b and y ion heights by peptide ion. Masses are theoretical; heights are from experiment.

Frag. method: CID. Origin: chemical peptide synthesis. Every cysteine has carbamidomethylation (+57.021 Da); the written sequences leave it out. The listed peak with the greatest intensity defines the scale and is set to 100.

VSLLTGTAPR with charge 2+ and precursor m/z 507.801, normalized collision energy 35
(175.119 2) (y1)
(187.108 6) (b2)
(272.172 26) (y2)
(300.192 14) (b3)
(343.209 31) (y3)
(358.208 1) (y7(2+))
(413.276 42) (b4)
(414.751 27) (y8(2+))
(444.257 17) (y4)
(458.267 4) (y9(2+))
(501.278 76) (y5)
(514.324 3) (b5)
(571.345 7) (b6)
(602.326 100) (y6)
(672.393 8) (b7)
(715.410 36) (y7)
(743.430 13) (b8)
(828.494 17) (y8)
(840.483 1) (b9)
(915.526 4) (y9)

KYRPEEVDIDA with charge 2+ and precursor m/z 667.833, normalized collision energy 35
(205.082 2) (y2)
(292.166 1) (b2)
(318.166 2) (y3)
(337.685 1) (b5(2+))
(402.206 1) (b6(2+))
(433.193 1) (y4)
(448.267 8) (b3)
(451.740 6) (b7(2+))
(509.254 44) (b8(2+))
(522.254 1) (y9(2+))
(532.261 1) (y5)
(545.319 1) (b4)
(565.796 50) (b9(2+))
(603.786 2) (y10(2+))
(623.309 100) (b10(2+))
(674.362 2) (b5)
(790.346 1) (y7)
(803.405 7) (b6)
(887.399 6) (y8)
(902.473 12) (b7)
(1017.500 19) (b8)
(1043.500 2) (y9)
(1130.584 6) (b9)
(1206.564 4) (y10)
(1245.611 1) (b10)

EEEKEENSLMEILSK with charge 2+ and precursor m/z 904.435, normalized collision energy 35
(259.092 1) (b2)
(347.229 31) (y3)
(388.135 5) (b3)
(417.244 1) (y7(2+))
(444.683 1) (b7(2+))
(460.313 31) (y4)
(488.199 2) (b8(2+))
(516.230 7) (b4)
(544.741 2) (b9(2+))
(582.302 2) (y10(2+))
(589.356 25) (y5)
(610.261 5) (b10(2+))
(645.273 19) (b5)
(674.782 9) (b11(2+))
(710.871 65) (y12(2+))
(720.396 42) (y6)
(731.324 7) (b12(2+))
(774.315 19) (b6)
(775.393 100) (y13(2+))
(787.866 2) (b13(2+))
(831.382 15) (b14(2+))
(833.480 30) (y7)
(839.914 26) (y14(2+))
(888.358 16) (b7)
(920.512 37) (y8)
(975.390 3) (b8)
(1034.555 60) (y9)
(1088.474 11) (b9)
(1163.598 82) (y10)
(1219.515 10) (b10)
(1292.640 100) (y11)
(1348.557 18) (b11)
(1420.735 10) (y12)
(1461.641 20) (b12)
(1549.778 4) (y13)
(1574.725 21) (b13)
(1661.757 7) (b14)
(1678.820 1) (y14)

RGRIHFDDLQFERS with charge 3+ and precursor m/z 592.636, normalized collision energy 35
(214.130 1) (b2)
(242.161 3) (b4(2+))
(262.151 6) (y2)
(310.691 5) (b5(2+))
(370.231 4) (b3)
(384.225 5) (b6(2+))
(390.206 10) (y6(2+))
(391.194 8) (y3)
(441.738 83) (b7(2+))
(483.315 6) (b4)
(499.252 100) (b8(2+))
(505.233 5) (y8(2+))
(538.262 10) (y4)
(555.794 21) (b9(2+))
(578.767 9) (y9(2+))
(619.823 15) (b10(2+))
(647.297 2) (y10(2+))
(666.321 6) (y5)
(693.357 7) (b11(2+))
(757.879 31) (b12(2+))
(767.442 1) (b6)
(779.405 49) (y6)
(810.400 8) (y13(2+))
(882.469 2) (b7)
(894.432 31) (y7)
(997.496 1) (b8)
(1009.458 5) (y8)
(1110.580 1) (b9)
(1156.527 2) (y9)
(1238.639 1) (b10)
(1293.586 1) (y10)
(1406.670 1) (y11)

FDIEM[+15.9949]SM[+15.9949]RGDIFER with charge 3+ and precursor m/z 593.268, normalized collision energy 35
(175.119 2) (y1)
(226.119 3) (y3(2+))
(263.103 14) (b2)
(282.661 1) (y4(2+))
(304.162 3) (y2)
(340.174 2) (y5(2+))
(376.187 5) (b3)
(446.735 5) (y7(2+))
(451.230 7) (y3)
(505.229 6) (b4)
(520.253 6) (y8(2+))
(521.720 7) (b8(2+))
(550.231 3) (b9(2+))
(563.769 21) (y9(2+))
(607.744 5) (b10(2+))
(637.287 31) (y10(2+))
(652.265 2) (b5)
(664.286 6) (b11(2+))
(679.341 2) (y5)
(701.808 36) (y11(2+))
(736.362 5) (y6)
(739.297 1) (b6)
(758.350 100) (y12(2+))
(802.342 3) (b13(2+))
(815.864 33) (y13(2+))
(886.332 1) (b7)
(1039.499 3) (y8)
(1042.433 1) (b8)
(1099.455 1) (b9)
(1214.482 1) (b10)
(1273.566 1) (y10)

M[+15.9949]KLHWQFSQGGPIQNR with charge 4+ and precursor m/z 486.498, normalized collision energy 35
(145.085 1) (y2(2+))
(175.119 3) (y1)
(176.098 1) (b4(3+))
(195.114 1) (b3(2+))
(209.114 2) (y3(2+))
(238.125 1) (b5(3+))
(265.656 1) (y4(2+))
(276.138 1) (b2)
(289.162 6) (y2)
(314.182 62) (y5(2+))
(329.834 1) (b7(3+))
(342.693 6) (y6(2+))
(371.204 9) (y7(2+))
(389.222 2) (b3)
(401.531 7) (b9(3+))
(417.220 36) (y3)
(420.538 37) (b10(3+))
(420.713 37) (b6(2+))
(435.233 3) (y8(2+))
(439.545 27) (b11(3+))
(471.896 36) (b12(3+))
(509.591 11) (b13(3+))
(526.281 1) (b4)
(530.305 11) (y4)
(537.763 3) (b8(2+))
(552.277 5) (b14(3+))
(552.283 5) (y10(2+))
(556.618 3) (y14(3+))
(590.291 5) (b15(3+))
(599.317 4) (y15(3+))
(601.792 6) (b9(2+))
(616.313 6) (y11(2+))
(627.357 27) (y5)
(630.303 16) (b10(2+))
(658.814 100) (b11(2+))
(684.379 2) (y6)
(707.340 4) (b12(2+))
(709.352 1) (y12(2+))
(712.360 2) (b5)
(741.400 3) (y7)
(763.882 6) (b13(2+))
(834.424 1) (y14(2+))
(840.419 1) (b6)
(869.459 1) (y8)
(884.933 1) (b15(2+))
(956.491 1) (y9)

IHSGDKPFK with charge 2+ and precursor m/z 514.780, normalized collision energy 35
(251.150 50) (b2)
(260.168 2) (y4(2+))
(294.181 5) (y2)
(338.182 10) (b3)
(368.193 3) (b7(2+))
(389.708 2) (y7(2+))
(391.234 10) (y3)
(395.204 1) (b4)
(458.238 49) (y8(2+))
(510.231 4) (b5)
(519.329 7) (y4)
(634.356 20) (y5)
(638.326 10) (b6)
(691.377 22) (y6)
(778.409 100) (y7)
(882.447 18) (b8)
(915.468 1) (y8)